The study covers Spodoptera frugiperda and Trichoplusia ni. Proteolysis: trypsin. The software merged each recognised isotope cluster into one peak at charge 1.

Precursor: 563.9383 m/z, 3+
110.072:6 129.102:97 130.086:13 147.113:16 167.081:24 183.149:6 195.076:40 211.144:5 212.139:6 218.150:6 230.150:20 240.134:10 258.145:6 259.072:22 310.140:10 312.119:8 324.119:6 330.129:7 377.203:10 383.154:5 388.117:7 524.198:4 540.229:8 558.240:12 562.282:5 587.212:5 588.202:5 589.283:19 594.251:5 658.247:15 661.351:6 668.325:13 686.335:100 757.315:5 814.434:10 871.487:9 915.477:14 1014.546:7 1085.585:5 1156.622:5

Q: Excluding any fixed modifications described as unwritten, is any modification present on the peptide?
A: Yes. What should be reported: oxidation on M2.

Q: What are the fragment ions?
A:
147.113	y1
377.203	y3
589.283	y5
686.335	y6
814.434	y7
915.477	y8
1014.546	y9
1085.585	y10
1156.622	y11
129.102	y1-18
130.086	y1-17
258.145	y2-18
668.325	y6-18
259.072	b2-17
388.117	b3-17
587.212	b5-18
588.202	b5-17
658.247	b6-18
757.315	b7-18
212.139	internal TK-18
230.150	internal TK
310.140	internal PPD
312.119	internal EEA-18
330.129	internal EEA
540.229	internal PPDTE

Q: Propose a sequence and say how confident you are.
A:
- QM[Oxidation]EEAAVTKPPDTEK: almost certain

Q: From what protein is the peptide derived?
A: PAT complex subunit CCDC47 (SFRICE_004838, A0A2H1W0Q5, Spodoptera frugiperda), residues 334 to 348; number of other genes with the same peptide: 1.